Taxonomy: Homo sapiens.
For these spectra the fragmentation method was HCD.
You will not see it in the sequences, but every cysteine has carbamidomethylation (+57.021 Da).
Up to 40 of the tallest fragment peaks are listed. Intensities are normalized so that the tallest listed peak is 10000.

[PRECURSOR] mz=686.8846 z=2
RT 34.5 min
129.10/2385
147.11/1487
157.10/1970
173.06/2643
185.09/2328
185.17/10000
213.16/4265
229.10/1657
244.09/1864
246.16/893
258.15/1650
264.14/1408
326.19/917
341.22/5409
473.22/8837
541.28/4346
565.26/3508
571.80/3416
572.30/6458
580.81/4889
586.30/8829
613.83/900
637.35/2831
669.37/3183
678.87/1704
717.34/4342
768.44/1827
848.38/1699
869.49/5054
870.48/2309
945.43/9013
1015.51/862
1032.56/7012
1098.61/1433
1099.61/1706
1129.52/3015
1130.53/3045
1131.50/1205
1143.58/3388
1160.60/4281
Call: VIQYTVKHEQK
ID confidence: 99%
PTMs: none
Elemental formula: C62H101N17O18
Monoisotopic mass: 1371.7510 Da
Precursor error: +2.6 ppm
Matched intensity: 56%
Bond coverage: 9 of 10
Protein's organism: Homo sapiens
Neutral mass: 1371.755 Da
Assignments:
y1: 147.11
y4: 541.28
y5: 669.37
y6: 768.44
y7: 869.49
y8: 1032.56
y9: 1160.60
y9++: 580.81
y10++: 637.35
b2: 213.16
b3: 341.22
b9: 1098.61
b10++: 613.83
y1-H2O: 129.10
y2-NH3: 258.15
y8-NH3: 1015.51
y9-NH3: 1143.58
y9-H2O++: 571.80
y9-NH3++: 572.30
a2: 185.17
b9 iso1: 1099.61